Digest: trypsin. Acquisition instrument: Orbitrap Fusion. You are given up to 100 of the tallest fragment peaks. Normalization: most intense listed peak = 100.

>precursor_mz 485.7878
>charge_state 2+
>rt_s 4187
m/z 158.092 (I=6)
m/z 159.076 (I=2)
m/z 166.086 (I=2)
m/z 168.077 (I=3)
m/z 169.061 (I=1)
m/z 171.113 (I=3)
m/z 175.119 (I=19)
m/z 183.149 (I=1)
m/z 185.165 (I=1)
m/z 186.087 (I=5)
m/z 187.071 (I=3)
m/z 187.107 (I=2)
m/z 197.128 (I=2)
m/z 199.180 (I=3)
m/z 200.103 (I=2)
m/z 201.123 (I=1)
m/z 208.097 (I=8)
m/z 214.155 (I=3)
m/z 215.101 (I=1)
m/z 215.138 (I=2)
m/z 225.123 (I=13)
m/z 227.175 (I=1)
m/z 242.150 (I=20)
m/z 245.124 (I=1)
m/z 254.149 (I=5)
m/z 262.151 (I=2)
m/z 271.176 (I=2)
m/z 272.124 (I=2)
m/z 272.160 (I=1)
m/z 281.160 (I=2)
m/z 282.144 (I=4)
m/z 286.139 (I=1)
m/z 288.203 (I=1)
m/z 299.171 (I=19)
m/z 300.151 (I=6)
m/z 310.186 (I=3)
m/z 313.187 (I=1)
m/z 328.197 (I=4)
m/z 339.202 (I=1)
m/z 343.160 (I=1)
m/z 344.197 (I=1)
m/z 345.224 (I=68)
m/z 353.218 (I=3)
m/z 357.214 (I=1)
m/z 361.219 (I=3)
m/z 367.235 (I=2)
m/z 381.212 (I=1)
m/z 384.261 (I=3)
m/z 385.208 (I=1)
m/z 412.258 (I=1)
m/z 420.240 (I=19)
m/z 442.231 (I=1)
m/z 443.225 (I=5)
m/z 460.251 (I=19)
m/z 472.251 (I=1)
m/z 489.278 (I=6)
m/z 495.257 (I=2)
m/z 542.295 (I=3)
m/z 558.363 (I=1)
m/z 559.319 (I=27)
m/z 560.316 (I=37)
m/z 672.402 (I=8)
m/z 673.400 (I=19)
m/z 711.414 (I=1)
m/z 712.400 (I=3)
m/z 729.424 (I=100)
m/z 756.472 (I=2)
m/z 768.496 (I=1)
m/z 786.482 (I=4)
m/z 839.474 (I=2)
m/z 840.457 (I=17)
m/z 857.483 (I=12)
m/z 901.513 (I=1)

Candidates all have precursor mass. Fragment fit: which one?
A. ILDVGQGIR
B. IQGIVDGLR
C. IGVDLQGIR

It is B, IQGIVDGLR.

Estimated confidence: very strong
Fragment assignments: {"175.12": "y(1)+", "288.20": "y(2)+", "345.22": "y(3)+", "460.25": "y(4)+", "559.32": "y(5)+", "672.40": "y(6)+", "729.42": "y(7)+", "857.48": "y(8)+", "242.15": "b(2)+", "299.17": "b(3)+", "412.26": "b(4)+", "158.09": "y(1)-NH3+", "328.20": "y(3)-NH3+", "443.23": "y(4)-NH3+", "542.30": "y(5)-NH3+", "711.41": "y(7)-H2O+", "712.40": "y(7)-NH3+", "839.47": "y(8)-H2O+", "840.46": "y(8)-NH3+", "420.24": "y(8)-H2O++", "225.12": "b(2)-NH3+", "281.16": "b(3)-H2O+", "282.14": "b(3)-NH3+", "214.16": "a(2)+", "271.18": "a(3)+", "384.26": "a(4)+", "171.11": "GI internal", "186.09": "QG internal", "187.11": "VD-CO internal", "215.10": "VD internal", "272.12": "VDG internal", "286.14": "DGL internal", "385.21": "GIVD internal"}
Likely co-fragmented peptide: ADLLAQVSR (2+, m/z 486.78): b(2)+ 187.07, y(2)+ 262.15, y(3)+ 361.22, y(4)+ 489.28, y(5)+ 560.32, y(6)+ 673.40, y(7)+ 786.48, y(8)+ 901.51